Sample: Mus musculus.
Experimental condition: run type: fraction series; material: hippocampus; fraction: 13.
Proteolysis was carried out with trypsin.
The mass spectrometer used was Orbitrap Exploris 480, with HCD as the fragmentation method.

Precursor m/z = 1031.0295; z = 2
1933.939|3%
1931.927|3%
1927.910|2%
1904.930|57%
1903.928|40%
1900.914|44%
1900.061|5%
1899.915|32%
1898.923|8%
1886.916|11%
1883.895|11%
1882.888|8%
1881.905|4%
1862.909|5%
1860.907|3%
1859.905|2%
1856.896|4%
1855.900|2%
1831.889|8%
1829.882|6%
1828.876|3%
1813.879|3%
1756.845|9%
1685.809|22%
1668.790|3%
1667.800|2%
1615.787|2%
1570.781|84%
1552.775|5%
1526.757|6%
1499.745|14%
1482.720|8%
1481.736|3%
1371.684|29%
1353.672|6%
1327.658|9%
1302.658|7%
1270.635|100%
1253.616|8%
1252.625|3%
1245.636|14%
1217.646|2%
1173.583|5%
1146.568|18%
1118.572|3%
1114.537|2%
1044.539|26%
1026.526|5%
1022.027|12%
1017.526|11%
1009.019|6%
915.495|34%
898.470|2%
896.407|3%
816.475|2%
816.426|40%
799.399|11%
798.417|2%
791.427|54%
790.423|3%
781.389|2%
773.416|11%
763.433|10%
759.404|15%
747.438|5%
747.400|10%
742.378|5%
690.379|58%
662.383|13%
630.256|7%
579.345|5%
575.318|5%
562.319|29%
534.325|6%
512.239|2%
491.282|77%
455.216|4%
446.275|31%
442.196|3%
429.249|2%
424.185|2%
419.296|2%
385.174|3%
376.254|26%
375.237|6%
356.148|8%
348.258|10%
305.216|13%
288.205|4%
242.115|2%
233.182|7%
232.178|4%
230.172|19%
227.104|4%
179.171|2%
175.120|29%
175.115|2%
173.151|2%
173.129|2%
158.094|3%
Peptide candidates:
#1 (tmtpro)-ADAQTPEEVGPSEASLR (confidence 99%)
Chemical formula: C80[13C]7H142N22[15N]2O33
Precursor error: +4.7 ppm
Share of listed intensity explained: 71%
Bonds covered: 15 of 16
Protein match: Vacuolar ATPase assembly protein VMA22 (Vma22, Q8VE99)
Location: 86-102
Species: Mus musculus
Order not shown by the fragments: P11-S12
Marked peaks:
y1	175.12
y2	288.21
y3	375.24
y4	446.28
y5	575.32
y7	759.40
y8	816.43
y9	915.50
y10	1044.54
y11	1173.58
y12	1270.64
y13	1371.68
y14	1499.75
y15	1570.78
y16	1685.81
b1	376.25
b2	491.28
b3	562.32
b4	690.38
b5	791.43
b7	1017.53
b8	1146.57
b9	1245.64
b10	1302.66
b13	1615.79
y1-NH3	158.09
y4-NH3	429.25
y7-NH3	742.38
y8-H2O	798.42
y8-NH3	799.40
y9-NH3	898.47
y10-H2O	1026.53
y12-H2O	1252.63
y12-NH3	1253.62
y13-H2O	1353.67
y14-H2O	1481.74
y14-NH3	1482.72
y15-H2O	1552.78
y16-H2O	1667.80
b5-H2O	773.42
b15-NH3	1756.85
a1	348.26
a3	534.33
a4	662.38
a5	763.43
a8	1118.57
a9	1217.65
precursor-H2O++	1022.03
internal PE	227.10
internal GPS	242.12
internal PEE	356.15
internal PSEA	385.17
internal PEEV	455.22
internal PEEVG	512.24
whole tag	305.22
y16-H2O iso1	1668.79